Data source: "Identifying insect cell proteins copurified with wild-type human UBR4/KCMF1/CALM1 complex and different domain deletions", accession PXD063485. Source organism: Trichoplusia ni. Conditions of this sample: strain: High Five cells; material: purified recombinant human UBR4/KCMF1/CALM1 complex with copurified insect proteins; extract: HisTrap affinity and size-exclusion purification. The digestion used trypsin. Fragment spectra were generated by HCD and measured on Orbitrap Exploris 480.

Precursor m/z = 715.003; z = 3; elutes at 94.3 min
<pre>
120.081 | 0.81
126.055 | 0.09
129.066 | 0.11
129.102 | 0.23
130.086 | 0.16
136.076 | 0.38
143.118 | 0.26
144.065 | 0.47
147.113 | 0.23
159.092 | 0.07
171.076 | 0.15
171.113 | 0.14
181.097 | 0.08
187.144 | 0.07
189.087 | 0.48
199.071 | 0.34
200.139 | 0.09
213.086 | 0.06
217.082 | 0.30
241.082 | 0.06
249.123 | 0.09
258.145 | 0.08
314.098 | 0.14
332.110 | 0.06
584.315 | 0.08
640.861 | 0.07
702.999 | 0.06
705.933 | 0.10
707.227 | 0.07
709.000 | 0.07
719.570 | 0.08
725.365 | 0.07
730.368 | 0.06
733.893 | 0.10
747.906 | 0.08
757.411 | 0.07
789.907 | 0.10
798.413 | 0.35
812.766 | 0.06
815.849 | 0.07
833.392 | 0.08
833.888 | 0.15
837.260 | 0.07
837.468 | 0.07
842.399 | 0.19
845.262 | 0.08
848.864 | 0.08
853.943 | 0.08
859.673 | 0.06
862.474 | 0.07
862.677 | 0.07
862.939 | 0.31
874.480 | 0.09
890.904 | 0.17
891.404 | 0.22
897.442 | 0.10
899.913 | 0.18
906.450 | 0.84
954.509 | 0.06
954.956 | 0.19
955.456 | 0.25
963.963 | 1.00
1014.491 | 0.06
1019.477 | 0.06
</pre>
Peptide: DTDSEEE(cam)IREAFRVFDK, 0.65
Measured neutral mass: 2141.987 Da
Peak annotations: y15(2+) = 963.963 | y14(2+) = 906.450 | Imm-F = 120.081 | a2 = 189.087 | y12(2+) = 798.413 | b2-H2O = 199.071 | y13(2+) = 862.939 | b2 = 217.082 | y15-NH3(2+) = 955.456 | y1-H2O = 129.102 | y1 = 147.113 | y15-H2O(2+) = 954.956 | y1-NH3 = 130.086 | b3-H2O = 314.098 | y11(2+) = 733.893 | y12-NH3(2+) = 789.907 | y14-H2O(2+) = 897.442 | y9(2+) = 584.315 | parent-H2O(3+) = 709.000 | y10(2+) = 640.861 | y16(2+) = 1014.491 | b3 = 332.110